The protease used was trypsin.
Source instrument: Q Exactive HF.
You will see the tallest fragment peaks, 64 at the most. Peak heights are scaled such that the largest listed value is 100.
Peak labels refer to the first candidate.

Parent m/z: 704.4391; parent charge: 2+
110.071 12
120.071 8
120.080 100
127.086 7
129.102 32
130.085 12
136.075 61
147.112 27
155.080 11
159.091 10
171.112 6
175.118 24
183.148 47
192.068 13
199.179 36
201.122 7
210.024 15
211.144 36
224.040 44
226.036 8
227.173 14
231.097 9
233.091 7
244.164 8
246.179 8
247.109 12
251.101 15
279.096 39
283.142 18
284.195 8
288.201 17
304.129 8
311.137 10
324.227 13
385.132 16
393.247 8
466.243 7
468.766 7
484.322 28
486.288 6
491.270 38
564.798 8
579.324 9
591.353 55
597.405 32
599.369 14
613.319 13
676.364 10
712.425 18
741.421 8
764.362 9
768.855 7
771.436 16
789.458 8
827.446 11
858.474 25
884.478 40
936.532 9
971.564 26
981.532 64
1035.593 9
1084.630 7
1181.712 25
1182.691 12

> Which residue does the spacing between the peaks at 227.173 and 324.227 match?
The two peaks differ by 97.054; this matches proline (P), residue mass 97.053.

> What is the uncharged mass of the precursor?
Multiplying (m/z − 1.00728) by 2 gives a neutral mass of 1406.864 Da.

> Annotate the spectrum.
m/z 120.080: Imm-F
m/z 591.353: y(10)^2+
m/z 199.179: a(2)
m/z 129.102: y(1)-18
m/z 147.112: y(1)
m/z 971.564: y(8)
m/z 858.474: y(7)
m/z 1181.712: y(10)
m/z 771.436: y(6)
m/z 227.173: b(2)
m/z 324.227: b(3)
m/z 130.085: y(1)-17
m/z 110.071: Imm-H
m/z 393.247: y(3)
m/z 246.179: y(2)
m/z 1084.630: y(9)
m/z 486.288: y(8)^2+

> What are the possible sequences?
LLPLLSHQLFVK, very high, 99%

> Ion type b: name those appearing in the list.
b2 and b3.